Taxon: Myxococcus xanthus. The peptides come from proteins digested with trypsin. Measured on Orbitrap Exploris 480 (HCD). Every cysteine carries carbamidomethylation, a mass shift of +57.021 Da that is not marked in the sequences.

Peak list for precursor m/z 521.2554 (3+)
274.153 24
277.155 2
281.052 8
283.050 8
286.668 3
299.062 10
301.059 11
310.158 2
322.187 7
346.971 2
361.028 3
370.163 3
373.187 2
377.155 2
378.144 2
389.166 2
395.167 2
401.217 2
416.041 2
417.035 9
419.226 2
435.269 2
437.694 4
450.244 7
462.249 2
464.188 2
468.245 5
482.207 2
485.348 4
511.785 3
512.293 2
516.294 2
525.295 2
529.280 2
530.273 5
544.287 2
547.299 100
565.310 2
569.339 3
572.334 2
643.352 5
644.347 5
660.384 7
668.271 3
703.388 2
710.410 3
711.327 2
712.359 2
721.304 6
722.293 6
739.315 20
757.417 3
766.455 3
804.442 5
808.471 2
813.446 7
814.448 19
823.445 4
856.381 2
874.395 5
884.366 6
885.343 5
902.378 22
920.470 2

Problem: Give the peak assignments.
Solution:
547.30 y4
274.15 y4(2+)
902.38 b7
739.32 b6
450.24 y3
660.38 y5
322.19 y2
722.29 b6-NH3
721.30 b6-H2O
884.37 b7-H2O
885.34 b7-NH3
530.27 y4-NH3
643.35 y5-NH3
823.45 y6
370.16 b6(2+)
668.27 b5
373.19 int. PQF
277.16 int. YI
395.17 b3
464.19 b4-H2O
378.14 b3-NH3
377.16 b3-H2O

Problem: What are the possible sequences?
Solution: QEHSWAYIPQFR
Match confidence: 0.99
Lower-ranked matches: none

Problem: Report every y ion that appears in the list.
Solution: y2, y3, y4, y5 and y6.